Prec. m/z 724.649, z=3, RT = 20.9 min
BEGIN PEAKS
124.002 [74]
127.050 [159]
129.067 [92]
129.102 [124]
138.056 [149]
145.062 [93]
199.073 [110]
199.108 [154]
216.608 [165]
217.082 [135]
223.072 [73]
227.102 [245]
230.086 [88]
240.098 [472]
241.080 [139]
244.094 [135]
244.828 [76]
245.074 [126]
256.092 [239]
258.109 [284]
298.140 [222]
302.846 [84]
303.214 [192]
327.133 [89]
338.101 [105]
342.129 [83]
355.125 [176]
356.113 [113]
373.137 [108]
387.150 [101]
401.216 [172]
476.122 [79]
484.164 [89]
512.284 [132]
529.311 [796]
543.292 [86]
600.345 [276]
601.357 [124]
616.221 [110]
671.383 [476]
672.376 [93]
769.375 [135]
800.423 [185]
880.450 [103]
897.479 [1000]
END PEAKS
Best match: GSEQEEQDEQDPEAAPERK, 0.90
Mods: none; Molecular formula: C86H134N26O40; Calculated mass: 2170.9251 Da; Backbone bonds with an ion: 7 of 18; Measured neutral mass: 2170.925 Da; Order taken from the database: G1-S2, E3-D11, P16-E17, R18-K19
Peak annotations: 303.214 = y2; 529.311 = y4; 600.345 = y5; 671.383 = y6; 800.423 = y7; 897.479 = y8; 145.062 = b2; 129.102 = y1-H2O; 512.284 = y4-NH3; 880.450 = y8-NH3; 127.050 = b2-H2O; 256.092 = b3-H2O; 199.073 = int(SE-H2O); 199.108 = int(PE-CO); 217.082 = int(SE); 227.102 = int(PE); 240.098 = int(EQ-H2O); 244.094 = int(QD); 258.109 = int(EQ); 298.140 = int(PEA); 342.129 = int(DPE); 355.125 = int(EQD-H2O); 373.137 = int(EQD); 387.150 = int(EQE)

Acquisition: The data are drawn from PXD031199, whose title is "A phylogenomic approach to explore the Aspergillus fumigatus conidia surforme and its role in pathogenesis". Conditions of this sample: material: conidial surface peptides (trypsin shaving); medium: potato dextrose agar. The digest was prepared with trypsin. Instrument used: Q Exactive HF.